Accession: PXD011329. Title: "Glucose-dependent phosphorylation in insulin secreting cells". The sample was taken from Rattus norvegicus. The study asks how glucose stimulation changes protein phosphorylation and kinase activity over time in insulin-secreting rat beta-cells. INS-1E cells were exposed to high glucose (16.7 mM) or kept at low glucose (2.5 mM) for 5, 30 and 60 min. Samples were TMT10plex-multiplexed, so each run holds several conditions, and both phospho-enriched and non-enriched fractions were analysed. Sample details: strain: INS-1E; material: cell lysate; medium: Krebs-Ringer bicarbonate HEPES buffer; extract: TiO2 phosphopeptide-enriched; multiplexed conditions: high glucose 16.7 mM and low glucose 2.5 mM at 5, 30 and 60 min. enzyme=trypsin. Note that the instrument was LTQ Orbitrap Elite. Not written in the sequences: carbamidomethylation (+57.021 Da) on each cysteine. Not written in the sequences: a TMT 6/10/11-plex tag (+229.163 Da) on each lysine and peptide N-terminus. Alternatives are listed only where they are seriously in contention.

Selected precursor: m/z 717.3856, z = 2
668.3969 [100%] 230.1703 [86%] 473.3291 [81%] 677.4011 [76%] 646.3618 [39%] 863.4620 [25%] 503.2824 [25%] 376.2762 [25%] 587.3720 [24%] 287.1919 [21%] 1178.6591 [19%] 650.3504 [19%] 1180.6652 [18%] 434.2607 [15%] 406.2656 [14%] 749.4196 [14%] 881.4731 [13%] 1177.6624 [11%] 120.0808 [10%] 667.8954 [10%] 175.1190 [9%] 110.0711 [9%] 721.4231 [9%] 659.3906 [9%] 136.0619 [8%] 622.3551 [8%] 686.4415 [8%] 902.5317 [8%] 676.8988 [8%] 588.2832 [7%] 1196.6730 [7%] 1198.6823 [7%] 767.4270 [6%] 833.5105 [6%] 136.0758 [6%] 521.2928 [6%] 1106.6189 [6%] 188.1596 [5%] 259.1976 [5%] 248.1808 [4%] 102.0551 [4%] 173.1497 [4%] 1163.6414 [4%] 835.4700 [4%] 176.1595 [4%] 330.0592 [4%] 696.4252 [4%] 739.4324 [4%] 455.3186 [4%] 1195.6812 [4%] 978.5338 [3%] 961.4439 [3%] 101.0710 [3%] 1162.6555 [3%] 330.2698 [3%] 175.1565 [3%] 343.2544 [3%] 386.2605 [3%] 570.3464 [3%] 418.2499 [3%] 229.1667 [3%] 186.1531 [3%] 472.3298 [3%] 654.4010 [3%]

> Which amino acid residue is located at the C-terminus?
Lysine, i.e. K.

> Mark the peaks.
376.2762 = y1 | 473.3291 = y2 | 587.3720 = y3 | 686.4415 = y4 | 833.5105 = y5 | 287.1919 = b1 | 434.2607 = b2 | 961.4439 = b6 | 455.3186 = y2-H2O | 570.3464 = y3-NH3 | 902.5317 = y6-H3PO4 | 503.2824 = b3-H3PO4 | 650.3504 = b4-H3PO4 | 749.4196 = b5-H3PO4 | 863.4620 = b6-H3PO4 | 259.1976 = a1 | 406.2656 = a2 | 668.3969 = prec-H3PO4++ | 120.0808 = F immonium | 230.1703 = whole tag

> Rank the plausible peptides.
GFS(ph)FVNPK
Confidence in the match: 99%
Alternatives: none

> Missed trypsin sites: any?
Zero.

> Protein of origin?
Protein kinase C delta type (Prkcd, P09215), residues 660 to 667.